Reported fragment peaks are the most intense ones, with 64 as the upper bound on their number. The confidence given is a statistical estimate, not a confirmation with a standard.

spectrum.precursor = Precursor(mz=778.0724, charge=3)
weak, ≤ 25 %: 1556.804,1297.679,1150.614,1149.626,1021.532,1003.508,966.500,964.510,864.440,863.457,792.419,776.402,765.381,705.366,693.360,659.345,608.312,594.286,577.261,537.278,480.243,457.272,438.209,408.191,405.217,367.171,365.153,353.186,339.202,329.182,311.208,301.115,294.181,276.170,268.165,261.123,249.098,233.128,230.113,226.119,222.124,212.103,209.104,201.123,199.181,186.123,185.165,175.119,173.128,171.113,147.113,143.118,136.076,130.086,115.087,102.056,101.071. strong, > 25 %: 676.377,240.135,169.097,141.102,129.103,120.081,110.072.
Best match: APAVTQHAPYFKGTAVVNGEFK, confident
Modifications: none; Mass error: -2.5 ppm; From protein: Thioredoxin-dependent peroxide reductase, mitochondrial (PRDX3, P30048); Protein positions: 62-83; Observed mass: 2331.195 Da; Residues the ladder does not order: A1-P2, T5-H7, P9-F11, G19-E20
Fragment assignments: 101.071 (immonium Q), 102.056 (immonium E), 110.072 (immonium H), 120.081 (immonium F), 129.103 (y1-H2O), 130.086 (y1-NH3), 136.076 (immonium Y), 141.102 (a2), 143.118 (internal AV-CO), 147.113 (y1), 169.097 (b2), 171.113 (internal AV), 173.128 (internal VT-CO), 186.123 (internal KG), 201.123 (internal VT), 209.104 (internal HA), 212.103 (internal TQ-H2O), 222.124 (b3-H2O), 230.113 (internal TQ), 233.128 (internal PY-CO), 240.135 (b3), 261.123 (internal PY), 268.165 (internal PAV), 276.170 (y2-H2O), 294.181 (y2), 301.115 (internal NGE), 311.208 (a4), 329.182 (internal VTQ), 339.202 (b4), 353.186 (b7++), 367.171 (internal TQH), 405.217 (y3-H2O), 408.191 (internal PYF), 438.209 (internal TQHA), 480.243 (y4), 577.261 (y5-NH3), 594.286 (y5), 693.360 (y6), 705.366 (b7), 776.402 (b8), 792.419 (y7), 863.457 (y8), 964.510 (y9), 1021.532 (y10), 1149.626 (y11), 1556.804 (y14)

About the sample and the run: The sample comes from Homo sapiens. Recorded for this sample: material: peripheral blood mononuclear cells; treatment: inflammatory stimulation; extract: cytoplasmic protein fraction; method: Q Exactive, shotgun LC-MS/MS. Precursors were fragmented using HCD.